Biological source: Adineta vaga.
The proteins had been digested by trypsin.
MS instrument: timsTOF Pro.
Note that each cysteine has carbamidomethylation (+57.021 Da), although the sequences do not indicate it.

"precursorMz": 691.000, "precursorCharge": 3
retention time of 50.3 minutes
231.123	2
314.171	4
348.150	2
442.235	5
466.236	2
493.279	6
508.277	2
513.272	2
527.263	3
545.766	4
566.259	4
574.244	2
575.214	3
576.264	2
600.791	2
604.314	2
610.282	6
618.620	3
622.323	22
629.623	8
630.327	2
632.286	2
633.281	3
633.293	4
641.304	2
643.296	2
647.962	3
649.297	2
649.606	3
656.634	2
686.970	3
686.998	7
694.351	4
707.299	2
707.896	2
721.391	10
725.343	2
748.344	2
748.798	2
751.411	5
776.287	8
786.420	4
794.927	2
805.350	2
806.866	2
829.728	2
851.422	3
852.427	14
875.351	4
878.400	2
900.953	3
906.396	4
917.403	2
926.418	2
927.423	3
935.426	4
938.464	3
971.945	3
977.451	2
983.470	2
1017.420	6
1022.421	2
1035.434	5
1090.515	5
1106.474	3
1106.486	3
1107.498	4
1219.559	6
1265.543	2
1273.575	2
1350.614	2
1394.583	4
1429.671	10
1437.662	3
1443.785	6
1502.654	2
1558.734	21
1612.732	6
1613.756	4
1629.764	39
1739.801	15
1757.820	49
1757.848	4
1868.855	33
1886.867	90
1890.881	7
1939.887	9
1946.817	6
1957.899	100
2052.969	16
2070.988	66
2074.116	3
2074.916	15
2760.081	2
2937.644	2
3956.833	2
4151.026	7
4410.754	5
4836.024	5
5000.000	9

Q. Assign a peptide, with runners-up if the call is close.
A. LAEQAERYEEMVESMKK (99%)

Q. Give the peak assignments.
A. b3+ (314.171), b4+ (442.235), y4+ (493.279), b5+ (513.272), b9++ (545.766), y5-H2O+ (604.314), b10++ (610.282), y5+ (622.323), y15+++ (629.623), y6+ (721.391), b12++ (725.343), y13-NH3++ (806.866), y7+ (852.427), y15-NH3++ (935.426), b9+ (1090.515), b10+ (1219.559), y10+ (1273.575), b11+ (1350.614), y11+ (1429.671), y12+ (1558.734), y13-NH3+ (1612.732), y13+ (1629.764), y14-H2O+ (1739.801), y14+ (1757.820), y15-H2O+ (1868.855), y15+ (1886.867), y16-H2O+ (1939.887), y16+ (1957.899), parent+ (2070.988)